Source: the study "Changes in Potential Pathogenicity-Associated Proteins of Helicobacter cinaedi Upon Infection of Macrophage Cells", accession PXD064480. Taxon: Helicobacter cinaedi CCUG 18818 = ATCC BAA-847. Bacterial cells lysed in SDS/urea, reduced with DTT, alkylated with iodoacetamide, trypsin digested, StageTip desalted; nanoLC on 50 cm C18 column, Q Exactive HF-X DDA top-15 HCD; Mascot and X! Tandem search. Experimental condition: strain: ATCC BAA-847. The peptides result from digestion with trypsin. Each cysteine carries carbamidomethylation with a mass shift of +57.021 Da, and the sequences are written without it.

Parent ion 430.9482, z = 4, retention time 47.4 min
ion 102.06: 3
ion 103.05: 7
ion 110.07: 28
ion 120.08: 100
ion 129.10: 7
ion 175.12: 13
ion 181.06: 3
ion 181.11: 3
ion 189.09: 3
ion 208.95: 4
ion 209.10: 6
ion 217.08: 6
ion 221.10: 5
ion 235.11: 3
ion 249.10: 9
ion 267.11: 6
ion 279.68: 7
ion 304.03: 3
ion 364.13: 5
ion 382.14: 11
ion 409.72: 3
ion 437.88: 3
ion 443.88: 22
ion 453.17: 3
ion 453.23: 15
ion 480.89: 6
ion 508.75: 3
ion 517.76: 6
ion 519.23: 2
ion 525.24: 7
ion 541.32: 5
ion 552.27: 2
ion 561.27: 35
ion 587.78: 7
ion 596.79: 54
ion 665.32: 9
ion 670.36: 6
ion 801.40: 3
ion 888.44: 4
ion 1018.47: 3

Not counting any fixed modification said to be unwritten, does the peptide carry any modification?
The answer is no.

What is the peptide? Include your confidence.
#1 FDEHASESMENLRR, very high

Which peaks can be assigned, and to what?
immonium E (102.06), immonium H (110.07), immonium F (120.08), y1 (175.12), int(HA-CO) (181.11), int(HA) (209.10), a2 (235.11), int(EH-H2O) (249.10), int(EH) (267.11), y4++ (279.68), int(DEH-H2O) (364.13), int(DEH) (382.14), y6++ (409.72), y11+++ (443.88), int(DEHA) (453.17), y7++ (453.23), y8-H2O++ (508.75), y8++ (517.76), y13+++ (525.24), y4-NH3 (541.32), y9-H2O++ (552.27), y9++ (561.27), y10-H2O++ (587.78), y10++ (596.79), y11++ (665.32), y5-NH3 (670.36), y6-NH3 (801.40), y7-NH3 (888.44)

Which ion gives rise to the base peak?
It is immonium F at m/z 120.08: the immonium ion of phenylalanine.